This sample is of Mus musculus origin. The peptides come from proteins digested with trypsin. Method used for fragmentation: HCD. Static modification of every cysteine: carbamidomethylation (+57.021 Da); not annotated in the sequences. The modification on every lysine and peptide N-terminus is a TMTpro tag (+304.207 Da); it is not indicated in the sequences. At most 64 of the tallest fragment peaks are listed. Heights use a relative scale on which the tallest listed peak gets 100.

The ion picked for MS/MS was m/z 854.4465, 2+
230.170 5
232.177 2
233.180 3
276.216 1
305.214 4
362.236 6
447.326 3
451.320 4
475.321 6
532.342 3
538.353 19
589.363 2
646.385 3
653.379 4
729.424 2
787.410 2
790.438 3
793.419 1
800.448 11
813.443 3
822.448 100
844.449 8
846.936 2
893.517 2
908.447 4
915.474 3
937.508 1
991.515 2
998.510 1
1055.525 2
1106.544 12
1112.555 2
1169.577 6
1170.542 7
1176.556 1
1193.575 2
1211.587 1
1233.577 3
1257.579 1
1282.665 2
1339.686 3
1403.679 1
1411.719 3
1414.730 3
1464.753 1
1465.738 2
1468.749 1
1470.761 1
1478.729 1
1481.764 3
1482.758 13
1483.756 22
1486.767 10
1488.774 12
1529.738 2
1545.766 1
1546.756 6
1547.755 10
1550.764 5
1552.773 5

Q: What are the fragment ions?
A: y1 +K = 451.32; y2 +S = 538.35; y3 +D = 653.38; y4 +F = 800.45; y5 +D = 915.47; y8 +GGM(+15.99) = 1176.56; y9 +G = 1233.58; b1 +G = 362.24; b2 +L = 475.32; b3 +G = 532.34; b4 +G = 589.36; b5 +G = 646.39; b6 +M(+15.99) = 793.42; b7 +D = 908.45; b8 +F = 1055.53; b9 +D = 1170.54; b10 +S = 1257.58; y6-64 = 998.51; y8-64 = 1112.56; y9-64 = 1169.58; y10-64 = 1282.67; b6-64 = 729.42; b7-64 = 844.45; b8-64 = 991.52; b9-64 = 1106.54; b10-64 = 1193.58; a2 = 447.33; prec-64^2+ = 822.45; tag ion = 305.21

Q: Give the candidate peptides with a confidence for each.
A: GLGGGM(+15.99)DFDSK
Probability correct: 99%
Alternatives: nothing close

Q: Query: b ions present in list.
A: b1, b2, b3, b4, b5, b6, b7, b8, b9 and b10.